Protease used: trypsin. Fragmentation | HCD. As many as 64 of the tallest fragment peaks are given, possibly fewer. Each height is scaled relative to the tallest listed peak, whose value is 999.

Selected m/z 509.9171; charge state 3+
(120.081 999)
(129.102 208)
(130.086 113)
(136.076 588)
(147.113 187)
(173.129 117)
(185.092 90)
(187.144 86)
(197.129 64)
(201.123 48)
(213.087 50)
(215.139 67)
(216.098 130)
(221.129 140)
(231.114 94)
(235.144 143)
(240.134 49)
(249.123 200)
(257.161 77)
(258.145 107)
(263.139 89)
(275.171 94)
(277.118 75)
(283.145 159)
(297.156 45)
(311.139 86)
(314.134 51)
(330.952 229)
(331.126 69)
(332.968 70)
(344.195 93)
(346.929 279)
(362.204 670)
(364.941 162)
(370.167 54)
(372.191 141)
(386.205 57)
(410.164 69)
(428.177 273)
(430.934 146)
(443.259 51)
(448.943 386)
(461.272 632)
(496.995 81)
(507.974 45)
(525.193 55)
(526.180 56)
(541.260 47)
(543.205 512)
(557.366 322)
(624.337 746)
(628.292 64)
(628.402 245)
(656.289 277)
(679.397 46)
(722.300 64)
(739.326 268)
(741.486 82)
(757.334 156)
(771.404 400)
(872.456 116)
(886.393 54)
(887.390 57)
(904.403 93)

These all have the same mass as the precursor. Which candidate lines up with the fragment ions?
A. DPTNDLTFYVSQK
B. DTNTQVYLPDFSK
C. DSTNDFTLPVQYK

Answer A: DPTNDLTFYVSQK.

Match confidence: confident
Annotated peaks:
- 120.081: Imm-F
- 624.337: y5
- 362.204: y3
- 461.272: y4
- 136.076: Imm-Y
- 543.205: b5
- 771.404: y6
- 656.289: b6
- 428.177: b4
- 739.326: b7-18
- 129.102: y1-18
- 249.123: internal TF
- 147.113: y1
- 283.145: internal FY-28
- 757.334: b7
- 235.144: internal YV-28
- 221.129: internal TF-28
- 216.098: internal TN
- 872.456: y7
- 130.086: y1-17
- 258.145: y2-17
- 231.114: internal TF-18
- 275.171: y2
- 904.403: b8
- 344.195: y3-18
- 185.092: a2
- 263.139: internal YV
- 311.139: internal FY
- 187.144: internal LT-28
- 257.161: y2-18
- 331.126: internal TND
- 410.164: b4-18
- 215.139: internal LT
- 197.129: internal LT-18
- 628.292: a6
- 887.390: b8-18 M+1
- 386.205: y6^2
- 526.180: b5-17
- 525.193: b5-18
- 886.393: b8-18
- 443.259: y4-18
- 314.134: b3
- 213.087: b2
- 541.260: internal PTNDL